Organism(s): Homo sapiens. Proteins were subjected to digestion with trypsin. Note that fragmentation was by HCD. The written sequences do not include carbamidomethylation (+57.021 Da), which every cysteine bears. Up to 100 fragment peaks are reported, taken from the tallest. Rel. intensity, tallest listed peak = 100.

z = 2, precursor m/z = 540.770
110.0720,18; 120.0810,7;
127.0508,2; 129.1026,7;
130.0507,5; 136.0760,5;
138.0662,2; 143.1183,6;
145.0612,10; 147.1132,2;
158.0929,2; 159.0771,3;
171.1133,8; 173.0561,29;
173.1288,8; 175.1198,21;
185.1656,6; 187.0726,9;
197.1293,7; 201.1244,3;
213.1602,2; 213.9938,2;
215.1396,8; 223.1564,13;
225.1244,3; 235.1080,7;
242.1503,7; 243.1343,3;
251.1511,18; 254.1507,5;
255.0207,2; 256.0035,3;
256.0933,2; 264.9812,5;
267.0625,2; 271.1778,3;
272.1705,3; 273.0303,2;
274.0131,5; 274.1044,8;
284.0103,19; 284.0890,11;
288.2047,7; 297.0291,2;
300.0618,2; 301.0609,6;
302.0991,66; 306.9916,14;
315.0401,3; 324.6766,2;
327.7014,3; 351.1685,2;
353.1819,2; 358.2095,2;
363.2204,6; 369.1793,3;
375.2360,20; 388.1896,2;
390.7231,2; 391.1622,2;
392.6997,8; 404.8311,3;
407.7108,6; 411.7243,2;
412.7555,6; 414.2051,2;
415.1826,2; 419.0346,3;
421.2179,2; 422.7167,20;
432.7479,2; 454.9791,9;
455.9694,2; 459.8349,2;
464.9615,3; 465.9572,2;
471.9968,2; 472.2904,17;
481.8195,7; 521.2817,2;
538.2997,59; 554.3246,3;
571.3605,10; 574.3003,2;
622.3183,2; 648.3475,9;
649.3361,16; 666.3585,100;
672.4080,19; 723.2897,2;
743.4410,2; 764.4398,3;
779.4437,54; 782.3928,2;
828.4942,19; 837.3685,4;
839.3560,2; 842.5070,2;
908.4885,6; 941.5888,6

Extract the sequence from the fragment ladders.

A precursor at m/z 540.770 with charge 2+ means a neutral mass of 1079.525 Da.

y ions in order from the C-terminus, measured from water plus a proton (19.018):
y1 175.1198: +156.1020 = R
y2 288.2047: +113.0849 = L/I
y3 375.2360: +87.0313 = S
y4 538.2997: +163.0637 = Y
y5 666.3585: +128.0588 = Q
y6 779.4437: +113.0852 = L/I
y7 908.4885: +129.0448 = E
Remaining mass between the last y ion and MH+: 172.04 = a gap that may be D + G (this step gives no order)

In the b series, reading runs from the N-terminus and begins at a proton (1.007):
b2 173.0561: +172.0488 = a gap that may be D + G (this step gives no order)
b3 302.0991: +129.0430 = E
b4 415.1826: +113.0835 = L/I

That gives [172.0488]ELQYSLR; these steps do not settle the rest. I and L are not distinguished.

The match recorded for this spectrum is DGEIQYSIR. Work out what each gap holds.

172.0488 Da is DG, whose residues add up to 172.048.
Total: 1079.525 Da calculated, 1079.525 Da from the precursor.

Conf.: 0.99
Peak annotations: 175.1198: y1; 288.2047: y2; 375.2360: y3; 538.2997: y4; 666.3585: y5; 779.4437: y6; 908.4885: y7; 173.0561: b2; 302.0991: b3; 415.1826: b4; 158.0929: y1-NH3; 271.1778: y2-NH3; 358.2095: y3-NH3; 648.3475: y5-H2O; 649.3361: y5-NH3; 324.6766: y5-H2O++; 284.0890: b3-H2O; 145.0612: a2; 274.1044: a3; 159.0771: int GE-CO; 173.1288: int SI-CO; 187.0726: int GE; 201.1244: int SI; 215.1396: int EI-CO; 225.1244: int EI-H2O; 242.1503: int IQ; 243.1343: int EI; 136.0760: immonium Y